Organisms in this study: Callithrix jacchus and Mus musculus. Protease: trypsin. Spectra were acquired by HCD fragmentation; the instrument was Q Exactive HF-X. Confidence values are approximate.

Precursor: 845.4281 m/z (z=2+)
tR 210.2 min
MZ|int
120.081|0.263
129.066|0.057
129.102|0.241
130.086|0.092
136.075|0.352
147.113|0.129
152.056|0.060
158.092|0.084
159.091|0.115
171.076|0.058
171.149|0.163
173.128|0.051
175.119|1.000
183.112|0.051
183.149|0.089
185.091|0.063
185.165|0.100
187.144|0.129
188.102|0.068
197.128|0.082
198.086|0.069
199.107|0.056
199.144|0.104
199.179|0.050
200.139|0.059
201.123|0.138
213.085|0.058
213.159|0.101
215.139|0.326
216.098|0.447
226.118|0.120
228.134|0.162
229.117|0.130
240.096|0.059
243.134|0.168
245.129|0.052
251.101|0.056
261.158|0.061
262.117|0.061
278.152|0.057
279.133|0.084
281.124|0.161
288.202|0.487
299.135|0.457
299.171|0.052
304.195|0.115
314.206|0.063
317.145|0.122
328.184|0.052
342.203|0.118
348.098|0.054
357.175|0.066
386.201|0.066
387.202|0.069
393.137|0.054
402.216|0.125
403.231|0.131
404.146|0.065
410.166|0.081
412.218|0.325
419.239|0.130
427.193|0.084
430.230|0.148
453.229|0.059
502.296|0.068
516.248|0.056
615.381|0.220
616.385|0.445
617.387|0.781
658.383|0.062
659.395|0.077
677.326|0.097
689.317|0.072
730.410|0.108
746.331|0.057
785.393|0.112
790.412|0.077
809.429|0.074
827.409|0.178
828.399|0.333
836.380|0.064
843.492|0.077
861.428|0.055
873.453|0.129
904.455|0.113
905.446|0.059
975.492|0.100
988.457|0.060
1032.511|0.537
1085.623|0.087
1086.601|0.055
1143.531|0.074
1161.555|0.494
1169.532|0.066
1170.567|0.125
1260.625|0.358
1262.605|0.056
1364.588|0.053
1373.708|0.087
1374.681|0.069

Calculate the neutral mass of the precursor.
The neutral mass is 1688.842 Da, from (m/z − 1.00728) × 2.

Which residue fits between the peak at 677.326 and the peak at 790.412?
Between the peaks lies a gap of 113.086, matching leucine or isoleucine (L/I), for which the residue mass is 113.084.

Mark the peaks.
y1 +R (175.119) | y2 +L (288.202) | y3 +D (403.231) | y5 +C(cm)L (677.326) | y6 +L (790.412) | y7 +N (904.455) | y8 +A (975.492) | y9 +G (1032.511) | y10 +E (1161.555) | y11 +V (1260.625) | y12 +L (1373.708) | b2 +NT (216.098) | b3 +T (317.145) | b4 +L (430.230) | y1-NH3 (158.092) | y3-NH3 (386.201) | b2-H2O (198.086) | b3-H2O (299.135) | b4-H2O (412.218) | a2 (188.102) | int ANL (299.171) | int TLV (314.206) | int LVE (342.203) | int VEGA (357.175)

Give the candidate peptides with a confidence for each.
NTTLVEGANLC(cm)LDLR
Confidence in the match: 99%